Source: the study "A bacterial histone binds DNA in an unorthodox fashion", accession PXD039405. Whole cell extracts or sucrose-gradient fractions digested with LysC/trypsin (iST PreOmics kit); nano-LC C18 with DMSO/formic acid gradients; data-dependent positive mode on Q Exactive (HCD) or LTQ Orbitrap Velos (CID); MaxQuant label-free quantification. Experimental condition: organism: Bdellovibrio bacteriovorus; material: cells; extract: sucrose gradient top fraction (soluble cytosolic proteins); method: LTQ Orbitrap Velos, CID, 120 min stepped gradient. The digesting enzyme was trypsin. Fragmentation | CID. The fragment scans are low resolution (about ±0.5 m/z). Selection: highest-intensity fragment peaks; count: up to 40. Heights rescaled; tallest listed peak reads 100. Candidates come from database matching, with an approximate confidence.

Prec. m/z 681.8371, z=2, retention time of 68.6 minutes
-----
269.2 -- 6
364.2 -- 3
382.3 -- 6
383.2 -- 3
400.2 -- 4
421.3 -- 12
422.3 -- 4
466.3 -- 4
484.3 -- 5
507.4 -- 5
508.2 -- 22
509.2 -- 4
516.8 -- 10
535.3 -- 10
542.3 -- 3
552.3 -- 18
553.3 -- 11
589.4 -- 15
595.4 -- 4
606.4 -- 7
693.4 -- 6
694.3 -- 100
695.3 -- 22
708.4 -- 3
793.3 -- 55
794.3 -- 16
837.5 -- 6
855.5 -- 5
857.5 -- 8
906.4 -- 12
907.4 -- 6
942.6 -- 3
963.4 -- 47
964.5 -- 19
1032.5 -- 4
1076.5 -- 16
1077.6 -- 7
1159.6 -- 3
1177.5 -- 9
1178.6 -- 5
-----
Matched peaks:
y3 +C(cam)GK 364.2
y4 +G 421.3
y5 +S 508.2
y7 +GE 694.3
y8 +V 793.3
y9 +L 906.4
y10 +G 963.4
y11 +L 1076.5
y12 +T 1177.5
y12(2+) 589.4
b4 400.2
b9 855.5
b10 +S 942.6
b3-H2O 269.2
b4-H2O 382.3
b6-H2O 552.3
b8-H2O 708.4
b9-H2O 837.5
a6 542.3
y4 isotope 422.3
y5 isotope 509.2
y7 isotope 695.3
y8 isotope 794.3
y9 isotope 907.4
y10 isotope 964.5
y11 isotope 1077.6
y12 isotope 1178.6
Assignment: GQTLGLVGESGC(cam)GK
Est. probability: 0.70
Runners-up: GQTLGIVGESGC(cam)GK 0.30
Measured neutral mass: 1361.660 Da